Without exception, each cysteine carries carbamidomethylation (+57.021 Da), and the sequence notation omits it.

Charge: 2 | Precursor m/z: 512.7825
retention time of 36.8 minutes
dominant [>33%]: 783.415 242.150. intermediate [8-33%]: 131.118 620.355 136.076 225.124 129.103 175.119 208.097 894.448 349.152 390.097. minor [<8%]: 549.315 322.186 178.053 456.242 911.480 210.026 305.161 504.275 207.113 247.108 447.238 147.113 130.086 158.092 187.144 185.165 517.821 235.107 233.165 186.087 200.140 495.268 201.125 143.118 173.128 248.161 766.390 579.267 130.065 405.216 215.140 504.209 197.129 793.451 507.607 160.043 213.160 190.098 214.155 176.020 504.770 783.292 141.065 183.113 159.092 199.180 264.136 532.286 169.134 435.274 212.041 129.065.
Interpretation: LQYANLFR
ID confidence: 50%
Could also be: LQYANIFR, 50%
The I/L forms fit the peaks equally well.
Assignments, taking the likeliest candidate:
- 136.08: imm(Y)
- 158.09: y1-NH3
- 175.12: y1
- 186.09: internal AN
- 207.11: internal YA-CO
- 214.16: a2
- 225.12: b2-NH3
- 235.11: internal YA
- 242.15: b2
- 305.16: y2-NH3
- 322.19: y2
- 349.15: internal YAN
- 405.22: b3
- 435.27: y3
- 456.24: y7++
- 504.28: parent-NH3++
- 532.29: y4-NH3
- 549.32: y4
- 620.36: y5
- 766.39: y6-NH3
- 783.42: y6
- 894.45: y7-NH3
- 911.48: y7

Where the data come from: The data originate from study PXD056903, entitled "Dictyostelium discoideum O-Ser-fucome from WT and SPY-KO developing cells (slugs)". The sample was taken from Dictyostelium discoideum. The sample: strain: AX3; genotype: wild type; treatment: immunoprecipitation with anti-O-Ser-fucose antibody; extract: anti-FOS immunoprecipitate. The peptides result from digestion with trypsin. Instrument: Q Exactive Plus, HCD.